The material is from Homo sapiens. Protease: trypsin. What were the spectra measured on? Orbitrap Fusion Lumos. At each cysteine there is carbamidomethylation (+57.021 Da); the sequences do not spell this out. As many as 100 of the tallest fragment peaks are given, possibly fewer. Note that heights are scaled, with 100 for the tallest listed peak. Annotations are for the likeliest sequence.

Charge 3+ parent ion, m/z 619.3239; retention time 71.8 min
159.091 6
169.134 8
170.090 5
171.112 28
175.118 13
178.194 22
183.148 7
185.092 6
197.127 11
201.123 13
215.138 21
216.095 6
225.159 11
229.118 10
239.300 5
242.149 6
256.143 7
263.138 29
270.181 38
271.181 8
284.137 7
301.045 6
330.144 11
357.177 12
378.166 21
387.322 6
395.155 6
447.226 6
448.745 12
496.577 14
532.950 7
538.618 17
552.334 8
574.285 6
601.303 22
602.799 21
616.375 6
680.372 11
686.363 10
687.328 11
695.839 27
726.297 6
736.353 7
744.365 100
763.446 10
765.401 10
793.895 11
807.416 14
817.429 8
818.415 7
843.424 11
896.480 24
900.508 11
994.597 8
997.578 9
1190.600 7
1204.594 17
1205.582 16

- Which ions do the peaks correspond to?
  744.365 [y12(2+)] | 270.181 [b3] | 171.112 [b2] | 695.839 [y11(2+)] | 602.799 [y10(2+)] | 1204.594 [y10] | 175.118 [y1] | 900.508 [y7] | 197.127 [internal-VP] | 687.328 [y11-NH3(2+)] | 793.895 [y13(2+)] | 843.424 [y14(2+)] | 763.446 [y6] | 169.134 [internal-VP-CO] | 256.143 [internal-PW-CO] | 284.137 [internal-PW] | 574.285 [y9(2+)] | 616.375 [y5] | 159.091 [immonium W]

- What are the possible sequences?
  AVVVPWGSCHFLEKAR (high, 99%)